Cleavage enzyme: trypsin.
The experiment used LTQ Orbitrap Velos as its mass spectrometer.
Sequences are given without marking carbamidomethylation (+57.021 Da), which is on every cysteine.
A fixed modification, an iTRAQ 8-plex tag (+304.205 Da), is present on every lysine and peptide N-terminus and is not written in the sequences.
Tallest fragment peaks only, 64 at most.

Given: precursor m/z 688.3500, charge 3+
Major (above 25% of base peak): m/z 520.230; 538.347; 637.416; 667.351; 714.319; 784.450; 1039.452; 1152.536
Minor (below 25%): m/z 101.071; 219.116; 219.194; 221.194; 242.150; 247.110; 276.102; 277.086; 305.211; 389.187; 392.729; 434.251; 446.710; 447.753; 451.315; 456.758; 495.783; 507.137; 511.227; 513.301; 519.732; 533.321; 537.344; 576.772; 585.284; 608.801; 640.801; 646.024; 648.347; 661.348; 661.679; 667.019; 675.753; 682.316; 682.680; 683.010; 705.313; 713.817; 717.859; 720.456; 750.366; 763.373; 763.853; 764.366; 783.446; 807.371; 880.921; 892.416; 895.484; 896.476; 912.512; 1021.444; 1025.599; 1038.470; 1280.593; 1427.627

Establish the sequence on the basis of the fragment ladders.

The 3+ precursor at m/z 688.3500 corresponds to a neutral mass of 2062.028 Da.

Reading the y ions from the C-terminus, with water plus a proton (19.018) as the start:
y1 451.315: +432.297 = K(+304.21)
y2 538.347: +87.032 = S
y3 637.416: +99.069 = V
y4 784.450: +147.034 = M(+15.99)
y5 912.512: +128.062 = Q
y6 1025.599: +113.087 = L/I
From: last y ion; to: whole peptide (MH+); difference: 1037.44 = residues left unassigned

b fragments, read from the N-terminus, starting with one proton (1.007):
b1 434.251: +433.244 = E with the terminal +304.21
b2 533.321: +99.070 = V
b3 648.347: +115.026 = D
b4 763.373: +115.026 = D
b6 1038.470: +275.097 = a gap that may be M(+15.99) + Q (this step gives no order)

That gives EVDD[gap 275.097]LQM(+15.99)VSK; these steps do not settle the rest. Read L as L or I.

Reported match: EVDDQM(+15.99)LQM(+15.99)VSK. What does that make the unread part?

275.097 = QM(+15.99) (calculated 275.094)
The whole peptide comes to 2062.054 Da, against 2062.028 measured.

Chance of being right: 90%
Ions assigned:
immonium Q	101.071
whole tag	305.211
y4²⁺	392.729
b1	434.251
y5-H2O²⁺	447.753
y1	451.315
y5²⁺	456.758
y6²⁺	513.301
b2	533.321
y2	538.347
y3	637.416
b3	648.347
precursor-CH4SO³⁺	667.019
precursor-NH3³⁺	682.680
precursor-NH3³⁺ isotope	683.010
y4-CH4SO	720.456
b4	763.373
y4	784.450
y5-NH3	895.484
y5	912.512
b6-NH3	1021.444
y6	1025.599
b6	1038.470